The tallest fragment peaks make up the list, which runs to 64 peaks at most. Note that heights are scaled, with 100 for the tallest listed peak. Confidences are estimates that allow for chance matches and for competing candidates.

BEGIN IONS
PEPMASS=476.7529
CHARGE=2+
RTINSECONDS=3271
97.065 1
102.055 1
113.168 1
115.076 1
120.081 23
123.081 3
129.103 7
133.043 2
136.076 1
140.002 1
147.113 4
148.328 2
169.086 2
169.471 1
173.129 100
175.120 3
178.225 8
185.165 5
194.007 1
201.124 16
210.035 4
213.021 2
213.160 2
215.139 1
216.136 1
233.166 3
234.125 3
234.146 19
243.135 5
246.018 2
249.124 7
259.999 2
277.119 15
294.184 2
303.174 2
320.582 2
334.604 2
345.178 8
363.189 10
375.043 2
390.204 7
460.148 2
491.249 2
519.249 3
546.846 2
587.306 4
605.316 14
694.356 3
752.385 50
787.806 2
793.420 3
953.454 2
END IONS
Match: SLFELESK
How sure: very strong
Theoretical neutral mass: 951.4913 Da
Precursor mass error: -0.1 ppm
Matched intensity: 80%
Cleavages seen: 5 of 7
Species: Plasmodium berghei
Observed mass: 951.491 Da
Order not fixed by the main ion series: S1-L2, E4-L5
Explained peaks: {"173.13": "a2", "752.39": "y6", "120.08": "imm(F)", "234.15": "y2", "201.12": "b2", "277.12": "int FE", "605.32": "y5", "363.19": "y3", "345.18": "y3-H2O", "129.10": "y1-H2O", "390.20": "int LFE", "249.12": "int FE-CO", "243.14": "int EL", "147.11": "y1", "587.31": "y5-H2O", "519.25": "int FELE", "216.14": "y2-H2O", "215.14": "int EL-CO", "102.06": "imm(E)"}

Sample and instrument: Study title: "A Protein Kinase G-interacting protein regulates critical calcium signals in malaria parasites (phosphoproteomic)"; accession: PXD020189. Sample from Plasmodium berghei ANKA. Experimental condition: strain: ANKA. enzyme=trypsin. Instrument of acquisition: Orbitrap Fusion Lumos.